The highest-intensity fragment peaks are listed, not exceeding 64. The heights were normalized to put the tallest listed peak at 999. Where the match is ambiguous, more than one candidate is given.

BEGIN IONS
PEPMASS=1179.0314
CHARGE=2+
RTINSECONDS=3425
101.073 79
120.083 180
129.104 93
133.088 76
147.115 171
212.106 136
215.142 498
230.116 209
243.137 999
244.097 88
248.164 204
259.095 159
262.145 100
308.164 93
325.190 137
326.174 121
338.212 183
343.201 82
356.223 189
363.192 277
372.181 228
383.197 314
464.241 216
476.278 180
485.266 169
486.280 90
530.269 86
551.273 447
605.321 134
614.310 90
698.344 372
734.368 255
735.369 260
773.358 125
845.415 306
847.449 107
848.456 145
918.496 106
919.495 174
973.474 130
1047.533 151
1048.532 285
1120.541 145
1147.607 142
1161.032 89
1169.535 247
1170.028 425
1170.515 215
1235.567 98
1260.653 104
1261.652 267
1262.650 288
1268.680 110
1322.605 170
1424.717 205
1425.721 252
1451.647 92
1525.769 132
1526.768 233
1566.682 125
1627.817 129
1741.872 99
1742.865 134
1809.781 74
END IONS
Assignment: QTLGFNEDESDFQFFSSETK via the M+1 peak (confidence 85%); alternatively QTLGFDEDESDFQFFSSETK (confidence 5%)
Different peptides fit this precursor.
Modifications: none
Chemical formula: C104H146N24O39
Monoisotopic mass: 2355.0179 Da
Bond coverage: 15 of 19
Observed mass: 2356.048 Da (M+1 peak)
Stretches of unproven order: Q1-T2, G4-F5, N6-E7, S17-E18
Labelled peaks (best match):
101.073 a1
120.083 imm. F
129.104 y1-18
147.115 y1
212.106 b2-18
230.116 b2
248.164 y2
325.190 b3-18
326.174 b3-17
343.201 b3
383.197 b4-17
464.241 y4
530.269 b5-17
551.273 y5
698.344 y6
773.358 b7-17
845.415 y7
973.474 y8
1120.541 y9
1169.535 prec-18^2+
1170.028 prec-17^2+
1235.567 y10
1322.605 y11
1451.647 y12
1566.682 y13
1809.781 y15

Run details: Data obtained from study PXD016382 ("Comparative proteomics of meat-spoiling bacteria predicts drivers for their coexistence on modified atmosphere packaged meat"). Experimental condition: material: bacterial cells; medium: meat simulation medium; time: exponential growth phase. The sample was digested using trypsin. Acquisition details: instrument Q Exactive HF-X, fragmentation HCD.